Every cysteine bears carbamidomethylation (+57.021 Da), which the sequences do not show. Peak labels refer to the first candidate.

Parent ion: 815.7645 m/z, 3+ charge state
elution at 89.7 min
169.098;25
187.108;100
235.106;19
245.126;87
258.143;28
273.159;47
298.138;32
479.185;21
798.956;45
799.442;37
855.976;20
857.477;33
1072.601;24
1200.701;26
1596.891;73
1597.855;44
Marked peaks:
y10: 1200.701
y14: 1596.891
y14^2+: 798.956
b2 +SV: 187.108
b3 +A: 258.143
b2-H2O: 169.098
int PAE: 298.138
Top candidate: SVASFDEIPAEVQEEIKAELLK, 60%

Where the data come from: Derived from Streptococcus pneumoniae TIGR4. The sample: strain: TIGR4; material: purified 70S ribosome; genotype: wild type; extract: in-gel trypsin digest, three gel slices. Protease for the digest: trypsin. The measurements were made on Q Exactive HF.